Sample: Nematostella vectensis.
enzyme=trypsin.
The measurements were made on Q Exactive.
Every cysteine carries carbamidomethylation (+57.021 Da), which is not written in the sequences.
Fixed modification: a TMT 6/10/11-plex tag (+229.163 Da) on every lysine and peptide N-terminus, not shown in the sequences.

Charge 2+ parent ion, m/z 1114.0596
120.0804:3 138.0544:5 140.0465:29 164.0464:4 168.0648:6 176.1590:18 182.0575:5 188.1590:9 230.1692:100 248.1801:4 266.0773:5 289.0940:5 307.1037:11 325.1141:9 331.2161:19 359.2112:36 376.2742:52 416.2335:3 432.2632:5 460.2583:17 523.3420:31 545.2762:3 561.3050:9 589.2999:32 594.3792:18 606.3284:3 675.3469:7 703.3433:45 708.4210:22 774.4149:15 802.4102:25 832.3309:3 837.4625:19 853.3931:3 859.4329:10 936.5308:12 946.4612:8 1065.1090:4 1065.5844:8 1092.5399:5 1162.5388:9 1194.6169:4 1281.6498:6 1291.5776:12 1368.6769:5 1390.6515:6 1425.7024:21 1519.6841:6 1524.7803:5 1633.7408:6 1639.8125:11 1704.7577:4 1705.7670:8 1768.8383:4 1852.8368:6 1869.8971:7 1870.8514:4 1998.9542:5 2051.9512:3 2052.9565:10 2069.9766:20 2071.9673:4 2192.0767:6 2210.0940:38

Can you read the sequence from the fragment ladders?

The precursor, m/z 1114.0596 with charge state 2+, has neutral mass 2226.105 Da.

From the C-terminus, the y series, with water plus one proton (19.018) as its origin:
y1 376.2742: +357.2564 = K(+229.16)
y2 523.3420: +147.0678 = F
y3 594.3792: +71.0372 = A
y4 708.4210: +114.0418 = N
y5 837.4625: +129.0415 = E
y6 936.5308: +99.0683 = V
y8 1194.6169: +258.0861 = a mass that would fit E + E
y9 1281.6498: +87.0329 = S
y10 1368.6769: +87.0271 = S
y11 1425.7024: +57.0255 = G
y12 1524.7803: +99.0779 = V
The whole peptide (MH+) lies 702.33 above the last y ion, matching residues not identified by this step

b ladder from the N-terminus, baseline proton = 1.007:
b1 359.2112: +358.2039 = E with the terminal +229.16
b2 460.2583: +101.0471 = T
b3 589.2999: +129.0416 = E
b4 703.3433: +114.0434 = N
b5 802.4102: +99.0669 = V
b6 859.4329: +57.0227 = G
b7 946.4612: +87.0283 = S
b9 1162.5388: +216.0776 = perhaps D + T, or E + S (order unknown)
b10 1291.5776: +129.0388 = E
b11 1390.6515: +99.0739 = V
b12 1519.6841: +129.0326 = E
b13 1633.7408: +114.0567 = N
Between the last b ion and the whole peptide (MH+ - H2O): 575.36 = residues not identified by this step

Between the cleavages of b 1162.5388 and y 1194.6169, by the precursor mass: 129.04 = a mass that would fit E

Reading, N- to C-terminus: ETENVGSS{129.04}EVENAFK (unresolved stretches are given as masses).

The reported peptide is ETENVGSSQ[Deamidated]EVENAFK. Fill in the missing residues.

129.04: Q[Deamidated], 129.043 by calculation
Total: 2226.106 Da calculated, 2226.105 Da from the precursor.

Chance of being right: 99%
What each peak is: 376.2742 y1 | 523.3420 y2 | 594.3792 y3 | 708.4210 y4 | 837.4625 y5 | 936.5308 y6 | 1194.6169 y8 | 1281.6498 y9 | 1368.6769 y10 | 1425.7024 y11 | 1524.7803 y12 | 359.2112 b1 | 460.2583 b2 | 589.2999 b3 | 703.3433 b4 | 802.4102 b5 | 859.4329 b6 | 946.4612 b7 | 1162.5388 b9 | 1291.5776 b10 | 1390.6515 b11 | 1519.6841 b12 | 1633.7408 b13 | 1704.7577 b14 | 331.2161 a1 | 432.2632 a2 | 561.3050 a3 | 675.3469 a4 | 774.4149 a5 | 120.0804 Imm-F | 230.1692 cleaved tag